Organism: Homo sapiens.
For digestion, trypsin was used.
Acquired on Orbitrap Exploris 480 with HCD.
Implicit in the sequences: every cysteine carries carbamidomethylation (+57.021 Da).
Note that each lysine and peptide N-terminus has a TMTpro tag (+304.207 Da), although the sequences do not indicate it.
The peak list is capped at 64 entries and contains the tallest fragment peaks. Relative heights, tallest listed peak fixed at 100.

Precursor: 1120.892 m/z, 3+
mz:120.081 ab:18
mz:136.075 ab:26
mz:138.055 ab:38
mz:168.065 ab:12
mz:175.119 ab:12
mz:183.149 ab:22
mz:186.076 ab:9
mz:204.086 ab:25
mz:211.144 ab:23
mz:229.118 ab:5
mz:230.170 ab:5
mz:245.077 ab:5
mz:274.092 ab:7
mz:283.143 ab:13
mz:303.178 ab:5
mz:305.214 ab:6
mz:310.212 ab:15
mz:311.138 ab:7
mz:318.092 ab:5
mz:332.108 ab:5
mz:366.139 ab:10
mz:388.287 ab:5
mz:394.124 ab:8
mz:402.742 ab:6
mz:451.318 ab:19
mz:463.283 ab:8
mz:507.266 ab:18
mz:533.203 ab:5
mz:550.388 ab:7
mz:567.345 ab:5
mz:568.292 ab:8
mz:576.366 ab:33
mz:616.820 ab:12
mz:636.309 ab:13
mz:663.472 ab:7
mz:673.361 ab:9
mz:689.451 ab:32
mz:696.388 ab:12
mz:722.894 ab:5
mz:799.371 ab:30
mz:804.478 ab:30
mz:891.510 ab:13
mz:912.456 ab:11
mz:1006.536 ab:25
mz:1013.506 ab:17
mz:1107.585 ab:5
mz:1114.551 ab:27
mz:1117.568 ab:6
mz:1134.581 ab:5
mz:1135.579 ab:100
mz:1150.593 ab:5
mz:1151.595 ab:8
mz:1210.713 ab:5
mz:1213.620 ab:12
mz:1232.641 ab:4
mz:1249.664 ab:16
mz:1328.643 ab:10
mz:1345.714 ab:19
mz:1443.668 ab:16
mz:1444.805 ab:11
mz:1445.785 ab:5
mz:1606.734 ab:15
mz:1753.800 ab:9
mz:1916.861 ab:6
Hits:
#1 SALLDSDEPLVYFYDDVTTLYEGFQR (0.90)
Explained intensity: 71%; Backbone bonds with an ion: 23 of 25; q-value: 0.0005; From protein: Long-chain-fatty-acid--CoA ligase 1 (ACSL1, P33121); Location: 73-98; Stretches of unproven order: S1-A2, G23-F24
Explained peaks: 120.081 immonium F; 136.075 immonium Y; 175.119 y1; 183.149 internal PL-CO; 211.144 internal PL; 229.118 internal LD; 245.077 internal DE; 283.143 internal YF-CO; 303.178 y2; 305.214 whole tag; 310.212 internal PLV; 311.138 internal YF; 318.092 internal DSD; 332.108 internal SDE; 394.124 internal YDD; 463.283 b2; 507.266 y4; 576.366 b3; 636.309 y5; 689.451 b4; 799.371 y6; 804.478 b5; 891.510 b6; 912.456 y7; 1006.536 b7; 1013.506 y8; 1107.585 a8; 1114.551 y9; 1117.568 b8-H2O; 1135.579 b8; 1213.620 y10; 1232.641 b9; 1328.643 y11; 1345.714 b10; 1443.668 y12; 1606.734 y13; 1753.800 y14; 1916.861 y15